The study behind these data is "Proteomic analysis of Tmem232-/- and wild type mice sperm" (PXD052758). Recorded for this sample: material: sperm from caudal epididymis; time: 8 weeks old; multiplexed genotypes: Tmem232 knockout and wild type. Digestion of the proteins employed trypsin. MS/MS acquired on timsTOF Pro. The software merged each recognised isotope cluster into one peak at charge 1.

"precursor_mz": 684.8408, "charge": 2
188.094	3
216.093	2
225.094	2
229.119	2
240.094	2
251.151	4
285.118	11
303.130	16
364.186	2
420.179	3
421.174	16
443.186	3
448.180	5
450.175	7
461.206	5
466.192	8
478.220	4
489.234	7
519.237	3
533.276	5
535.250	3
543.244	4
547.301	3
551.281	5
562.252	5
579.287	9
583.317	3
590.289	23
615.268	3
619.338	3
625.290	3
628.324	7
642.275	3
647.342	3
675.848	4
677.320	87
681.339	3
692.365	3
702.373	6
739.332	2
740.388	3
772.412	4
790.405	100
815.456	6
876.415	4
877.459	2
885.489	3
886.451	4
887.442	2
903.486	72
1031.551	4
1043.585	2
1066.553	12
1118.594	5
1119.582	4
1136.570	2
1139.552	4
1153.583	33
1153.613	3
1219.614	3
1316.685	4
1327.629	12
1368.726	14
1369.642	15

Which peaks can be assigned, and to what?
790.405 [y7], 677.320 [y6], 903.486 [y8], 1153.583 [y10], 590.289 [y5], 303.130 [b3], 1066.553 [y9], 285.118 [b3-18], 466.192 [b4], 562.252 [b5-17], 448.180 [b4-18], 692.365 [b6], 364.186 [internal SYL]

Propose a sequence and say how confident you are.
TNSYLLSTNAER
Posterior probability: 99%

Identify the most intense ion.
m/z 790.405 is due to y7, that is, the last 7 residues (LSTNAER), charge 1+.